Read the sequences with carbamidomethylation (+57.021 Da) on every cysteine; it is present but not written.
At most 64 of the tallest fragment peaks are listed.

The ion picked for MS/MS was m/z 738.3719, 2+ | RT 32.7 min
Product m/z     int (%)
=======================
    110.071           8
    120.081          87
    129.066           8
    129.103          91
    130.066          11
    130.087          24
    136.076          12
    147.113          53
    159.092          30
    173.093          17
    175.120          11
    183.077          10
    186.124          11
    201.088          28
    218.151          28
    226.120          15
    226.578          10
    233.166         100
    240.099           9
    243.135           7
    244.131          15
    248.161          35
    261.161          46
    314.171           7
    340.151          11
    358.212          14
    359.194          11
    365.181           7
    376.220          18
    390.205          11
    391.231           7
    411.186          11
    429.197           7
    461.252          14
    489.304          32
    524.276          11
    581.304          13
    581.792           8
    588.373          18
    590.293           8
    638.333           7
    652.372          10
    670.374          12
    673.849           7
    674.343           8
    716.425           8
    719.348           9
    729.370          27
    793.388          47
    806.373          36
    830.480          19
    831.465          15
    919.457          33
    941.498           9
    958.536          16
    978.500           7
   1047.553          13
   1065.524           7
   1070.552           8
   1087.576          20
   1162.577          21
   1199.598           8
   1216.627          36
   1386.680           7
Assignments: 129.103 (y1-H2O), 147.113 (y1), 806.373 (y7), 919.457 (y8), 159.092 (W immonium), 218.151 (y2), 201.088 (b2), 729.370 (p-H2O^2), 130.087 (y1-NH3), 1162.577 (y10), 173.093 (a2), 461.252 (y4), 1047.553 (y9), 670.374 (b6), 411.186 (b4-H2O), 524.276 (y9^2), 183.077 (b2-H2O), 652.372 (b6-H2O), 719.348 (y6), 590.293 (y5), 581.792 (y10^2), 314.171 (b3), 673.849 (y12^2), 638.333 (y11^2), 429.197 (b4)
Possible sequences:
1. EALDKLSEEGWAK (firm, 99%)
Modifications: none
Chemical formula: C65H102N16O23
Matched intensity: 41%
Bonds covered: 11 of 12
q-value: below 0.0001
Precursor neutral mass: 1474.729 Da
Stretches of unproven order: G10-W11

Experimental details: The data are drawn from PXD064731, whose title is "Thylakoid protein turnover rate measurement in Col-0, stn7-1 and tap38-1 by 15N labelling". The analysed material came from Arabidopsis thaliana. Conditions of this sample: strain: Col-0; genotype: wild type; treatment: 15N metabolic labelling. Proteins were subjected to digestion with trypsin. Acquisition: HCD on Orbitrap Exploris 240.